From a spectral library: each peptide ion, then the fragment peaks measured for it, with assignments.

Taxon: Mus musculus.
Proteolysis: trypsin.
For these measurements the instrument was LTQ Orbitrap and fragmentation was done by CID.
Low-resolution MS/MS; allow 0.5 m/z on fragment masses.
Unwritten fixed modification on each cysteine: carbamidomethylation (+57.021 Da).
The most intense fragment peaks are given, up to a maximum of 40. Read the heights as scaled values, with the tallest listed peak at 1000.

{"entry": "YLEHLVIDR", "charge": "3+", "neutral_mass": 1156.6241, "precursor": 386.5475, "peak_mz": [657.6, 656.5, 559.6, 543.3, 529.4, 505.4, 502.4, 498.4, 497.8, 479.7, 465.3, 464.0, 441.9, 441.3, 433.0, 432.2, 403.4, 380.4, 378.0, 377.2, 373.1, 371.9, 370.2, 369.3, 368.4, 364.2, 359.5, 358.3, 352.5, 349.6, 334.5, 329.9, 329.2, 314.8, 313.6, 288.4, 277.3, 249.2, 175.1, 136.1], "abundance": [159, 142, 95, 98, 118, 62, 80, 193, 344, 79, 73, 72, 116, 1000, 82, 288, 317, 212, 301, 356, 64, 245, 152, 316, 145, 171, 128, 72, 94, 62, 65, 99, 316, 98, 62, 65, 101, 381, 561, 83], "ion": ["", "b5", "", "b4", "", "", "y4", "", "y8++", "", "", "", "", "y7++", "", "", "y3", "", "", "y6++", "", "", "", "b6-H2O++", "", "", "", "", "", "", "", "", "", "", "", "", "b2", "a2", "y1", "imm(Y)"]}
Chance of being right: 0.99